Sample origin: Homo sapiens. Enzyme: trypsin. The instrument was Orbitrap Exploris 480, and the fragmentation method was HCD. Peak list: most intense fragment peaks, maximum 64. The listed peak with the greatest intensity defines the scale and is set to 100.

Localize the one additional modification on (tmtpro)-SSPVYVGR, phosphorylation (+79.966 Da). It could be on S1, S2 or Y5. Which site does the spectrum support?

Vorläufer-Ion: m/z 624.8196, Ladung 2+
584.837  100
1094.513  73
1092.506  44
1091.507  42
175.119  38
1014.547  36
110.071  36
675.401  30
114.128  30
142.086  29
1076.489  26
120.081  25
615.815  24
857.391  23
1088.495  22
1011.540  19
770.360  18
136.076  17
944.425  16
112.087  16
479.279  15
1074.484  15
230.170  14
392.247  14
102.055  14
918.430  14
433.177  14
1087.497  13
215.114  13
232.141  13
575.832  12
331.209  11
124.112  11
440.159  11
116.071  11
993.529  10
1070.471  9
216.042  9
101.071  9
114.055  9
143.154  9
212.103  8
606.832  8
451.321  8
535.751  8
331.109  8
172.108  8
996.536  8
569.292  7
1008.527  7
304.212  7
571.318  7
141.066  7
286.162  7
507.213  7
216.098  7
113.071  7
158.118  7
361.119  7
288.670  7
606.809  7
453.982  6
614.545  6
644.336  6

Fits Y5, not S2: b2 at 479.279, b4 at 675.401 and y6 at 770.360. Ion evidence (b4 at 675.401, y6 at 770.360 and y7 at 857.391) fits Y5, not S1. Site assignment: Y5 ((tmtpro)-SSPVY(ph)VGR).

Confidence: secure
Fragment annotation: 112.087 = immonium R-NH3 | 136.076 = immonium Y | 175.119 = y1 | 215.114 = y2-NH3 | 216.042 = immonium Y(ph) | 232.141 = y2 | 331.209 = y3 | 392.247 = b1 | 440.159 = PVY(ph) internal | 479.279 = b2 | 575.832 = precursor-H3PO4++ | 615.815 = precursor-H2O++ | 675.401 = b4 | 770.360 = y6 | 857.391 = y7 | 918.430 = b5